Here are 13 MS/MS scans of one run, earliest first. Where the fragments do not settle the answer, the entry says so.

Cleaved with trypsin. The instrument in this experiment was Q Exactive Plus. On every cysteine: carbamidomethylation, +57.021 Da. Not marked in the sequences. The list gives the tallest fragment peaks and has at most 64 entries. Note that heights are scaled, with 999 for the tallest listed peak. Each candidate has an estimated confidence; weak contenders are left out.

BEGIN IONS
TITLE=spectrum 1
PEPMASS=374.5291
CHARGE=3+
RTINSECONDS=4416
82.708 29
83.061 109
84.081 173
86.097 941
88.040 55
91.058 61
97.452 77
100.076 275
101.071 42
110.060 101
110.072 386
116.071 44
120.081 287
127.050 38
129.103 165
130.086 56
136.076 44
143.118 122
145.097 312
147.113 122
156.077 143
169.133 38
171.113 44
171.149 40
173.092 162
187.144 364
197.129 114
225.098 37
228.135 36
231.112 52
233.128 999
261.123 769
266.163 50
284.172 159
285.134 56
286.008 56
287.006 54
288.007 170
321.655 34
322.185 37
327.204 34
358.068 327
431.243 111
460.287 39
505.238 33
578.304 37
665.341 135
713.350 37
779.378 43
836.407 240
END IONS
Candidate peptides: {"ATLGNSFFHK": "99%"}
Chemical formula: C52H76N14O14; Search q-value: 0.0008; Residues the ladder does not order: A1-T2
Assigned peaks: 147.11 is y1 +K; 284.17 is y2 +H; 431.24 is y3 +F; 578.30 is y4 +F; 665.34 is y5 +S; 779.38 is y6 +N; 836.41 is y7 +G; 173.09 is b2 +AT; 129.10 is y1-18; 130.09 is y1-17; 266.16 is y2-18; 145.10 is a2; 84.08 is imm K-17; 86.10 is imm L/I; 110.07 is imm H; 120.08 is imm F

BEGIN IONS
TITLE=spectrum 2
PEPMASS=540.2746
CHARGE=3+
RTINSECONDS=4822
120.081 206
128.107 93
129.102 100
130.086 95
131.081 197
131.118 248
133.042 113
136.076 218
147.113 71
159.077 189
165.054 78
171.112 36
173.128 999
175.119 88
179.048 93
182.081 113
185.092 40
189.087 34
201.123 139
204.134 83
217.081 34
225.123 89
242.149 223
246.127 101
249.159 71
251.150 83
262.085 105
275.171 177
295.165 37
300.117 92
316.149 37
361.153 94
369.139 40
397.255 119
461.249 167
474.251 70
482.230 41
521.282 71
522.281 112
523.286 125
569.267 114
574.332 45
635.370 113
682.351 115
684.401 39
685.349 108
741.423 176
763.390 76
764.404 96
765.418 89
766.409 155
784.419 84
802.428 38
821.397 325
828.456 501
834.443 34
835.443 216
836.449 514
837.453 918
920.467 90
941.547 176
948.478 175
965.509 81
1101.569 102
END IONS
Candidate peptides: {"SIDTTCISGSSLHIK": "99%"}
Chemical formula: C67H115N19O25S; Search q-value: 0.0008; Residues the ladder does not order: S1-I2, S10-L12, H13-I14
Assigned peaks: 147.11 is y1 +K; 397.26 is y3 +HI; 684.40 is y6 +SSL; 741.42 is y7 +G; 828.46 is y8 +S; 941.55 is y9 +I; 1101.57 is y10 +C; 201.12 is b2 +SI; 316.15 is b3 +D; 129.10 is y1-18; 130.09 is y1-17; 173.13 is a2; 361.15 is internal CIS; 133.04 is imm C(cam)

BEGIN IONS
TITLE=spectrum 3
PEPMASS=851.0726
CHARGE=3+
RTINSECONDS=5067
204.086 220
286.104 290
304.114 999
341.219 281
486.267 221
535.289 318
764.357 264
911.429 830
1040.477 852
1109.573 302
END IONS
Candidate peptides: {"SDTVASLHTEKNEVEFNN[Deamidated]GMTVK": "55%", "other": "45%"}
Assigned peaks: 535.29 is y5; 764.36 is y7 +NN[Deamidated]; 911.43 is y8 +F; 1040.48 is y9 +E; 304.11 is b3 +SDT; 286.10 is b3-18

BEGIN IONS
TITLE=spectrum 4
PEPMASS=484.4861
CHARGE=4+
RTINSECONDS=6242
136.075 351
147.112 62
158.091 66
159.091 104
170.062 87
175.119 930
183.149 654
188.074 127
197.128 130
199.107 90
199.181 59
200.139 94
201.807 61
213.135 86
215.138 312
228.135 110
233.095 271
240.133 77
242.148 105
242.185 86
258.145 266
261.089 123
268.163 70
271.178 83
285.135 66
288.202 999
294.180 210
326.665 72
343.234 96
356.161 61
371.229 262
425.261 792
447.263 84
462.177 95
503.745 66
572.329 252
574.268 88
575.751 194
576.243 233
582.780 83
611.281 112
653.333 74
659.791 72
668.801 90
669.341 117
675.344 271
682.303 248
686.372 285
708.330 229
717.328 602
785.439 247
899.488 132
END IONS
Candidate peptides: {"MELKPGDNLNVNFHLR, carrying a calcium ion in place of two protons (+37.947 Da) at an undetermined site": "90%"}
Assigned peaks: 175.12 is y1 +R; 288.20 is y2 +L; 425.26 is y3 +H; 213.14 is y3^2; 572.33 is y4 +F; 686.37 is y5 +N; 785.44 is y6 +V; 899.49 is y7 +N; 668.80 is y11^2; 717.33 is y12^2 +P; 261.09 is b2 +ME; 462.18 is b8^2; 575.75 is b10^2 +LN; 682.30 is b12^2 +VN; 158.09 is y1-17; 271.18 is y2-17; 669.34 is y5-17; 659.79 is y11-18^2; 708.33 is y12-18^2; 356.16 is b3-18; 233.10 is a2; 200.14 is internal NL-28; 228.14 is internal NL; 242.19 is internal LK; 285.14 is internal FH; 371.23 is internal ELK

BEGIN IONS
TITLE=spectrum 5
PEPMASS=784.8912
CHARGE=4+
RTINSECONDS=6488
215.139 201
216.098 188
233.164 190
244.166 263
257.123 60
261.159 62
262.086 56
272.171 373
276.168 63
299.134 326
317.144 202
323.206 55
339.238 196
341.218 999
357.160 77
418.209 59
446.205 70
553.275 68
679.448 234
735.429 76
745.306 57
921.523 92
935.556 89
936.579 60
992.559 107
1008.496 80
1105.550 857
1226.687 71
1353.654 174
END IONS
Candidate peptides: {"LTCTLSSQ[Deamidated]HSTYTIEWYQQQPLKPPK as its M+1 isotope": "45%", "LTCTLSSQHSTYTIEWYQQQPLKPPK as its M+2 isotope": "10%", "LTCTLSSQHSTYTIEWYQ[Deamidated]QQPLKPPK as its M+1 isotope": "5%", "other": "40%"}
Assigned peaks for the leading candidate: 244.17 is y2 +PK; 341.22 is y3 +P; 679.45 is y6 +PLK; 1226.69 is y10; 215.14 is b2 +LT; 323.21 is y3-18; 357.16 is b3-18; 339.24 is internal PLK

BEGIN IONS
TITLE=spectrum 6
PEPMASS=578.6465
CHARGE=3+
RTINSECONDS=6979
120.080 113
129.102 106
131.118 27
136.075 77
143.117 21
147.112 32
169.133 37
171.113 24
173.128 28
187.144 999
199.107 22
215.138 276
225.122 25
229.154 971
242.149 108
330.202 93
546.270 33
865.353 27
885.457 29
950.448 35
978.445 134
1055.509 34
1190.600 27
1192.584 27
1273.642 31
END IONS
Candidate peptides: {"TILQM[Oxidation]SLDHHIVTPL": "75%", "TILQMSLDH[Oxidation]HIVTPL": "5%", "other": "20%"}
Assigned peaks for the leading candidate: 229.15 is y2 +PL; 330.20 is y3 +T; 215.14 is b2 +TI; 1055.51 is b9; 1192.58 is b10 +H; 187.14 is a2; 171.11 is internal TP-28; 199.11 is internal TP; 242.15 is internal LQ

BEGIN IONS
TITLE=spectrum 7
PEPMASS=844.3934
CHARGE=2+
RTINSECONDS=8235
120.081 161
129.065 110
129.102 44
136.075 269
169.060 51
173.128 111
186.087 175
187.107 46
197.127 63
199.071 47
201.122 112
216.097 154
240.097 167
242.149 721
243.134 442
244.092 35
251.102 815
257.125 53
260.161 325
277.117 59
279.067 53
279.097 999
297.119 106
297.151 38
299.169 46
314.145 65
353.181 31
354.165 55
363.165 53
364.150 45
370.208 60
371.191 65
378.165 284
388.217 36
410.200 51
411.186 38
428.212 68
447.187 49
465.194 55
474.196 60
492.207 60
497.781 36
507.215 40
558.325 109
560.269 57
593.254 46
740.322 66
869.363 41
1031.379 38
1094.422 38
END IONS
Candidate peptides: {"DYVSQFESSSLGQQL": "99%"}
Chemical formula: C73H110N18O28; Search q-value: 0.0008; Residues the ladder does not order: D1-Y2, L11-G12, Q14-L15
Assigned peaks: 260.16 is y2 +QL; 388.22 is y3 +Q; 558.33 is y5 +LG; 279.10 is b2 +DY; 378.17 is b3 +V; 465.19 is b4 +S; 593.25 is b5 +Q; 740.32 is b6 +F; 869.36 is b7 +E; 242.15 is y2-18; 243.13 is y2-17; 370.21 is y3-18; 371.19 is y3-17; 428.21 is y4-17; 447.19 is b4-18; 251.10 is a2; 173.13 is internal SL-28; 186.09 is internal GQ; 187.11 is internal VS; 201.12 is internal SL; 216.10 is internal SQ; 257.13 is internal QQ; 277.12 is internal FE; 299.17 is internal LGQ; 314.15 is internal GQQ; 363.17 is internal SQF; 364.15 is internal FES; 492.21 is internal SQFE; 120.08 is imm F; 136.08 is imm Y

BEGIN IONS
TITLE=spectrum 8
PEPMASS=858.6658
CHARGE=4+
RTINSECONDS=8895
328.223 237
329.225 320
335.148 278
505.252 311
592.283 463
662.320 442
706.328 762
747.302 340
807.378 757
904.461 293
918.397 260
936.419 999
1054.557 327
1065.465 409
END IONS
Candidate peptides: {"ELANDVKDWRPALN[Deamidated]LAVLDCAEETNSAVCR as its M+1 isotope": "45%", "ELAN[Deamidated]DVKDWRPALNLAVLDCAEETNSAVCR as its M+1 isotope": "45%"}
Assigned peaks for the leading candidate: 335.15 is y2 +CR; 505.25 is y4 +AV; 592.28 is y5 +S; 706.33 is y6 +N; 807.38 is y7 +T; 936.42 is y8 +E; 1065.47 is y9 +E; 904.46 is b16^2; 918.40 is y8-18

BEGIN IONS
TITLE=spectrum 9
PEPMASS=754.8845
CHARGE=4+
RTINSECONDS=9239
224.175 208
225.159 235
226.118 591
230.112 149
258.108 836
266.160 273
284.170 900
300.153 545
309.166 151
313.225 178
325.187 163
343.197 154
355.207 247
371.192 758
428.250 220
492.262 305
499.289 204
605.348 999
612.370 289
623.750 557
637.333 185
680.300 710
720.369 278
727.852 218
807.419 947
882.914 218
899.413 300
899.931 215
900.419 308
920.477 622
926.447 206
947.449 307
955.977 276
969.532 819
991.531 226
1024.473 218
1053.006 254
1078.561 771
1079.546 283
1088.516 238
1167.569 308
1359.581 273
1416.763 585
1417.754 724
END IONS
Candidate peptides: {"KIADALASAAGHLDDLPGALSALSDLHAHK with a calcium ion in place of two protons (+37.947 Da) (unlocalised)": "90%"}
Assigned peaks: 284.17 is y2 +HK; 355.21 is y3 +A; 492.26 is y4 +H; 605.35 is y5 +L; 720.37 is y6 +D; 807.42 is y7 +S; 920.48 is y8 +L; 991.53 is y9 +A; 1078.56 is y10 +S; 1416.76 is y14; 899.41 is y17^2 +D[Cation:Ca]DL; 955.98 is y18^2 +L; 1053.01 is y20^2 +GH; 1088.52 is y21^2 +A; 1167.57 is y23^2 +SA; 313.23 is b3 +KIA; 428.25 is b4 +D; 499.29 is b5 +A; 612.37 is b6 +L; 969.53 is b11; 266.16 is y2-18; 947.45 is y18-17^2; 224.18 is b2-18; 225.16 is b2-17; 226.12 is internal PGA; 230.11 is internal ASA; 258.11 is internal ADA; 300.15 is internal IAD; 343.20 is internal ALAS; 371.19 is internal IADA; 1417.75 is y14 isotope

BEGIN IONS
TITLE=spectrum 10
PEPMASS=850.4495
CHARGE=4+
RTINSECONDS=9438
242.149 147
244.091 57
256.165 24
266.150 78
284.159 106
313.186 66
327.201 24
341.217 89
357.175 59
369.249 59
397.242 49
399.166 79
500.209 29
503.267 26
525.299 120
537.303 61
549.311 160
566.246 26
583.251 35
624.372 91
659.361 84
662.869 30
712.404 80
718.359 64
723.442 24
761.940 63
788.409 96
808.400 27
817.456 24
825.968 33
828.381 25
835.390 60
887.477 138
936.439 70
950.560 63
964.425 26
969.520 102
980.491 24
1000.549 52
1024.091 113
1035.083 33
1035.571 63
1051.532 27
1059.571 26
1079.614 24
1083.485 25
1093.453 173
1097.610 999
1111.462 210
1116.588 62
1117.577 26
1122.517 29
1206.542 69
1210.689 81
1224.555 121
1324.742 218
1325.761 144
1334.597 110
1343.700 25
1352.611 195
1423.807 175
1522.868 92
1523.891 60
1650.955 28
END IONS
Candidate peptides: {"ETWTTNINEIQPSVLQVVNLPIVERPVCK and a sodium ion in place of a proton (+21.982 Da), position not fixed by the fragments": "90%"}
Assigned peaks: 503.27 is y4; 659.36 is y5 +R; 788.41 is y6 +E; 887.48 is y7 +V; 1000.55 is y8 +I; 1097.61 is y9 +P; 549.31 is y9^2; 1210.69 is y10 +L; 1324.74 is y11 +N; 662.87 is y11^2; 1423.81 is y12 +V; 712.40 is y12^2; 1522.87 is y13 +V; 761.94 is y13^2; 1650.96 is y14 +Q; 825.97 is y14^2; 1024.09 is y18^2; 1111.46 is b9; 1224.56 is b10 +I; 1352.61 is b11 +Q; 1079.61 is y9-18; 817.46 is y14-17^2; 964.43 is b8-18; 1093.45 is b9-18; 1206.54 is b10-18; 1334.60 is b11-18; 242.15 is internal IQ; 244.09 is internal NE; 266.15 is internal PSV-18; 284.16 is internal PSV; 313.19 is internal VVN; 327.20 is internal QVV; 341.22 is internal VLQ; 357.18 is internal INE; 397.24 is internal PSVL; 525.30 is internal PSVLQ; 624.37 is internal PSVLQV

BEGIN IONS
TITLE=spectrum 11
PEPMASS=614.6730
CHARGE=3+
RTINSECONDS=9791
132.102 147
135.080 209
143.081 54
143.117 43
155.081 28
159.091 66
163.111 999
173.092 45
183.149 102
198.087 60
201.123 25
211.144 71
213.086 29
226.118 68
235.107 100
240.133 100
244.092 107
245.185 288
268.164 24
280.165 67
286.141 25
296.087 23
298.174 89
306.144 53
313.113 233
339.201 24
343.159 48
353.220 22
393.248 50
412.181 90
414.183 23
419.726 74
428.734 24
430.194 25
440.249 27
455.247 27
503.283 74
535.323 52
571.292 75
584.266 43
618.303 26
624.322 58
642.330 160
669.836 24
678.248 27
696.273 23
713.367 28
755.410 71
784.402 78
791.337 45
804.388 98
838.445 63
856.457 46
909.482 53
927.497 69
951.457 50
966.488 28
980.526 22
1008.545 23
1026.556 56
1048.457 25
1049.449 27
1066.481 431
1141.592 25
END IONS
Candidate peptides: {"AAPLSLCALTAVDQSVLL": "90%"}
Chemical formula: C81H140N20O26S; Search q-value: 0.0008; Residues the ladder does not order: L6-C7, L9-V16
Assigned peaks: 132.10 is y1 +L; 245.19 is y2 +L; 143.08 is b2 +AA; 240.13 is b3 +P; 353.22 is b4 +L; 440.25 is b5 +S; 713.37 is b7 +LC; 784.40 is b8 +A; 535.32 is b6-18; 980.53 is b10-18

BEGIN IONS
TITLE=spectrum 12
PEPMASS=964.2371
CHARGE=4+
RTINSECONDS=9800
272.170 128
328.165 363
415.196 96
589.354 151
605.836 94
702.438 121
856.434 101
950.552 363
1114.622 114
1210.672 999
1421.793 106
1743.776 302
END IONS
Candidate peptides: {"LLTDQAVDKDSFYCSPFTISGSPLPYTFITVEIK as its M+1 isotope": "60%", "other": "40%"}
Assigned peaks: 589.35 is y5; 702.44 is y6 +I; 950.55 is y8 +TF; 1210.67 is y10 +PY; 605.84 is y10^2; 856.43 is b8; 1743.78 is b15

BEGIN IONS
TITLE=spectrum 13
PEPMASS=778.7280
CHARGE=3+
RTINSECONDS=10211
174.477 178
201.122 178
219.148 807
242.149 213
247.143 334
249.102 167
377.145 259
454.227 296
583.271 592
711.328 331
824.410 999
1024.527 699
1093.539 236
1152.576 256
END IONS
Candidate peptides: {"FVLGEFNDFLQSILQEGSYK": "90%"}
Chemical formula: C109H160N24O33; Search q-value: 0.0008; Residues the ladder does not order: F1-V2, L3-L10, S12-I13, G17-K20
Assigned peaks: 454.23 is y4; 583.27 is y5 +E; 711.33 is y6 +Q; 824.41 is y7 +L; 1024.53 is y9 +SI; 1152.58 is y10 +Q; 247.14 is b2 +FV; 219.15 is a2; 201.12 is internal SI; 242.15 is internal LQ; 377.15 is internal FND